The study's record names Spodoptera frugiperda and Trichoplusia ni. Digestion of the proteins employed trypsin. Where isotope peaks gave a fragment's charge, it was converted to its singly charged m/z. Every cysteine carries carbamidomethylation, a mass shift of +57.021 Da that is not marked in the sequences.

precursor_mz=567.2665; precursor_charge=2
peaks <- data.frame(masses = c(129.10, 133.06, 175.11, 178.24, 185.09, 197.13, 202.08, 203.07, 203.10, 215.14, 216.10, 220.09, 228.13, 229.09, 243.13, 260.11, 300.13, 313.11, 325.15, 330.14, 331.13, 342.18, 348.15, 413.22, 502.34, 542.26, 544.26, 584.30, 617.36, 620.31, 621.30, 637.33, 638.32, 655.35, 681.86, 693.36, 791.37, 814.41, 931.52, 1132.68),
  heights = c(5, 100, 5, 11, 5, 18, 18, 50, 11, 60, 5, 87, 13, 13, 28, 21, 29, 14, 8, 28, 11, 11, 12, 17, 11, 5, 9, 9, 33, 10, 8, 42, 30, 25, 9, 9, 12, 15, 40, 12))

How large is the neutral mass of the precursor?
Using (m/z − 1.00728) × 2, the mass is 1132.518 Da.

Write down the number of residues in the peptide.
Peptide length = 10 residues.

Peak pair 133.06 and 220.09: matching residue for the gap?
They sit 87.03 apart, and that matches serine (S) (residue mass 87.03).

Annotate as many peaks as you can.
y1 at 133.06 | y2 at 220.09 | a2 at 215.14 | y2-NH3 at 203.07 | b6-H2O at 637.33 | b6-NH3 at 638.32 | internal NNA at 300.13 | b2 at 243.13 | y3-H2O at 330.14 | b6 at 655.35 | internal MQ at 260.11 | y2-H2O at 202.08 | internal LNNA at 413.22 | internal NN at 229.09 | internal LN at 228.13 | y3 at 348.15 | y3-NH3 at 331.13 | internal LNN at 342.18 | b5 at 584.30 | internal QS at 216.10

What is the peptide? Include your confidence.
EILNNAMQSN, probability 99%

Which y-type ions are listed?
y1, y2 and y3.

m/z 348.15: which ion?
What appears at m/z 348.15 is y3, namely the last 3 residues (QSN), charge 1+.

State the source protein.
Medium-chain specific acyl-CoA dehydrogenase, mitochondrial (LOC113507884, A0A7E5X1R8, Trichoplusia ni), residues 414 to 423.